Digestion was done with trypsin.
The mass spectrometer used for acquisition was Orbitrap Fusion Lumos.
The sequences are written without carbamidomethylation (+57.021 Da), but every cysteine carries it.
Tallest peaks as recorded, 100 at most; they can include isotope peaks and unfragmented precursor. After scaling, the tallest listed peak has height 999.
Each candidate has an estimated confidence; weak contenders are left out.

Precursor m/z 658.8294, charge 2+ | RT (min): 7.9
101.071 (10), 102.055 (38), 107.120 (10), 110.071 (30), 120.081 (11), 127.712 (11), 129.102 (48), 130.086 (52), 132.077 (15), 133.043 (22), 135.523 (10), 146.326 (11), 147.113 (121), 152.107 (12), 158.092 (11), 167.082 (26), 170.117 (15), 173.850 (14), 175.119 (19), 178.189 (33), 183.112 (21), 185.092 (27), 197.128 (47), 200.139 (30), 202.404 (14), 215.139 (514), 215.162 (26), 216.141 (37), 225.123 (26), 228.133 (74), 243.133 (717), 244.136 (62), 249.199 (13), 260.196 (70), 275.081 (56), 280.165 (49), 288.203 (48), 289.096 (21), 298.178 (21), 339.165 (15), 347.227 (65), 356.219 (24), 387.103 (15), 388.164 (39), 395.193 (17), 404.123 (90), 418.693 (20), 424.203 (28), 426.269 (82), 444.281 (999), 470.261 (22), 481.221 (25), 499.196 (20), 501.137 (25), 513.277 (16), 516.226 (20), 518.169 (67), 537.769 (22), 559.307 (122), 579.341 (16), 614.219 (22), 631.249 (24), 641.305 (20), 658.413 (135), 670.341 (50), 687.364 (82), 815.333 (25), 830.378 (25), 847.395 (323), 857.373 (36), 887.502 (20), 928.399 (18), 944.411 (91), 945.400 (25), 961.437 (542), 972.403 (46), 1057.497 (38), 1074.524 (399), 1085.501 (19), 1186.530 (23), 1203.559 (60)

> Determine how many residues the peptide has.
Residues: 11.

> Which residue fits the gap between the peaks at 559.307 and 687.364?
A gap of 128.057 fits glutamine (Q), residue mass 128.059.

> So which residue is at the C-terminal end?
The residue is lysine (K).

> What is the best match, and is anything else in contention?
LEINCQDPSIK (99%)

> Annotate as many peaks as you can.
| m/z | ion |
|---|---|
| 444.281 | y4 |
| 243.133 | b2 |
| 961.437 | y8 |
| 215.139 | a2 |
| 1074.524 | y9 |
| 847.395 | y7 |
| 559.307 | y5 |
| 147.113 | y1 |
| 944.411 | y8-NH3 |
| 404.123 | internal CQD |
| 687.364 | y6 |
| 426.269 | y4-H2O |
| 228.133 | internal IN |
| 260.196 | y2 |
| 518.169 | internal NCQD |
| 347.227 | y3 |
| 244.136 | b2 iso1 |
| 1203.559 | y10 |
| 275.081 | internal NC |
| 130.086 | y1-NH3 |
| 670.341 | y6-NH3 |
| 280.165 | internal PSI-H2O |
| 129.102 | y1-H2O |
| 388.164 | internal INC |
| 1057.497 | y9-NH3 |
| 102.055 | imm. E |
| 216.141 | a2 iso1 |
| 200.139 | internal IN-CO |
| 424.203 | y7^2 |
| 185.092 | internal PS |
| 167.082 | internal PS-H2O |
| 225.123 | b2-H2O |
| 481.221 | y8^2 |
| 830.378 | y7-NH3 |
| 356.219 | b3 |
| 1186.530 | y10-NH3 |
| 133.043 | imm. C(cam) |
| 470.261 | b4 |
| 537.769 | y9^2 |
| 289.096 | internal CQ |
| 298.178 | internal PSI |
| 516.226 | internal INCQ |
| 101.071 | imm. Q |

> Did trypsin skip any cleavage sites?
None were missed.

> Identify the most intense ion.
Ion y4 is the peak at m/z 444.281: the last 4 residues (PSIK), charge 1+.